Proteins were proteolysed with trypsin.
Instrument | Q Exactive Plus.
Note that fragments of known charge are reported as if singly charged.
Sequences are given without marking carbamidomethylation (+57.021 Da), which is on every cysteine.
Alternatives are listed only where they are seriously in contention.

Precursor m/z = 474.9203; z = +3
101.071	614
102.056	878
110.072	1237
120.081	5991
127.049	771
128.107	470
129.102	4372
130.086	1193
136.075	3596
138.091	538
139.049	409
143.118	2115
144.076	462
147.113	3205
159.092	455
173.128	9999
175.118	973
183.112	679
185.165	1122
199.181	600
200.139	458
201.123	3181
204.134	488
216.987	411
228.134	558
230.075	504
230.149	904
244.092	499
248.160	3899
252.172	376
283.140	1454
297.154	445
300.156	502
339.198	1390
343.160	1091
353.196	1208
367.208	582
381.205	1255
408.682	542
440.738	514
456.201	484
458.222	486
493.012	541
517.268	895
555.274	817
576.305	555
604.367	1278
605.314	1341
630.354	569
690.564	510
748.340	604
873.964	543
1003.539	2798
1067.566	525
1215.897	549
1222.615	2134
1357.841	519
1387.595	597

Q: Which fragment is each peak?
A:
173.128 → a2
120.081 → immonium F
129.102 → y1-H2O
248.160 → y2
147.113 → y1
201.123 → b2
1222.615 → y10
605.314 → y5
130.086 → y1-NH3
343.160 → LND internal
230.149 → y2-H2O
102.056 → immonium E
555.274 → y9++
183.112 → b2-H2O
367.208 → y6++
228.134 → LN internal
440.738 → y7++
230.075 → ND internal
200.139 → LN-CO internal

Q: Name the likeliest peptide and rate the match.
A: SLLNDFKIEDTK
ID confidence: very high, 99%

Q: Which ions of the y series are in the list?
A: y1, y2, y5, y6, y7, y9 and y10.

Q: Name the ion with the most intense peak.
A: It is a2 at m/z 173.128: the first 2 residues (SL), charge 1+, minus CO.

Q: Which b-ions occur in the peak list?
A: b2.

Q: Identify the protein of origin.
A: Candidate alpha-glucosidase Glycoside hydrolase family 97 (Fjoh_4429, A5FBI0), residues 68 to 79.